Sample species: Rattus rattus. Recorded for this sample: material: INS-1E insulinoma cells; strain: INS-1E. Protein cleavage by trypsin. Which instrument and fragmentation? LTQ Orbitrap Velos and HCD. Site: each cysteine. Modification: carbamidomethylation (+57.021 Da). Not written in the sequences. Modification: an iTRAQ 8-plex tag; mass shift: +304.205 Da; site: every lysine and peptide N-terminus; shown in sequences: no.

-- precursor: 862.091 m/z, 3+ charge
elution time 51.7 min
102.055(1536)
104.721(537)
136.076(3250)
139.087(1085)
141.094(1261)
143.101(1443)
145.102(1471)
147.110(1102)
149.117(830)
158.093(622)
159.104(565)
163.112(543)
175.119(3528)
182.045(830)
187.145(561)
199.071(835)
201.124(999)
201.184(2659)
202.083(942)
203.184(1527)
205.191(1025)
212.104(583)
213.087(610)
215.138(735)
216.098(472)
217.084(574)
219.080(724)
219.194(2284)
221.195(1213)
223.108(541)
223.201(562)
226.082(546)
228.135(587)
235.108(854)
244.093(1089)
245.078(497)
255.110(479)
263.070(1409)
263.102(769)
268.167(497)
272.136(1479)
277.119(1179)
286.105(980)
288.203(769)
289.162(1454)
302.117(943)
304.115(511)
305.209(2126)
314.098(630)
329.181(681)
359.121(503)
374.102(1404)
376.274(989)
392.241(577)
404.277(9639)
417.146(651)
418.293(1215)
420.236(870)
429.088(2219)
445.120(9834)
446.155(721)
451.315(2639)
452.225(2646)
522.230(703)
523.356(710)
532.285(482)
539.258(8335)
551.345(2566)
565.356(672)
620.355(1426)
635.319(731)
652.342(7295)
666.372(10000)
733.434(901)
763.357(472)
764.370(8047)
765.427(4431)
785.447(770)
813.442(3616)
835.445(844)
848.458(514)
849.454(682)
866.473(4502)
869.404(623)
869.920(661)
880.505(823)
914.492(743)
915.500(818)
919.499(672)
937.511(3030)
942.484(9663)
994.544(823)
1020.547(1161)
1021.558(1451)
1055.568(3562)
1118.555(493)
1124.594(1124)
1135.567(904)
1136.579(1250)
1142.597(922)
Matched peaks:
- y1+ +R, 175.119
- y2+ +N, 289.162
- y3+ +Y, 452.225
- y4+ +S, 539.258
- y5+ +L, 652.342
- y6+ +L, 765.427
- y7+ +T, 866.473
- y8+ +A, 937.511
- b1+ +V, 404.277
- b2+ +F, 551.345
- b3+ +D, 666.372
- b4+ +F, 813.442
- b5+ +E, 942.484
- b6+ +L, 1055.568
- b7+ +S, 1142.597
- y1-NH3+, 158.093
- y2-NH3+, 272.136
- y4-NH3+, 522.230
- y5-NH3+, 635.319
- y7-H2O+, 848.458
- y7-NH3+, 849.454
- y8-H2O+, 919.499
- y9-CH4SO+, 1020.547
- y10-CH4SO+, 1135.567
- b7-H2O+, 1124.594
- a2+, 523.356
- a4+, 785.447
- a5+, 914.492
- int TL-CO, 187.145
- int LS, 201.124
- int SN, 202.083
- int TL, 215.138
- int NE-CO, 216.098
- int ED-CO, 217.084
- int M[+15.9949]A, 219.080
- int NE-H2O, 226.082
- int FD-CO, 235.108
- int NE, 244.093
- int ED, 245.078
- int DM[+15.9949], 263.070
- int FD, 263.102
- int FE, 277.119
- int NED, 359.121
- int SNED, 446.155
- E immonium, 102.055
- Y immonium, 136.076
- whole tag, 305.209
- a5+ M+1, 915.500
- y9-CH4SO+ M+1, 1021.558
- y10-CH4SO+ M+1, 1136.579
Peptide call: VFDFELSNEDM[+15.9949]ATLLSYNR
ID confidence: 99%
Close rivals: none
Calculated monoisotopic mass: 2583.2470 Da
Explained intensity: 63%
Cleavages seen: 15 of 18
Observed mass: 2583.251 Da
Order not fixed by the main ion series: N8-M11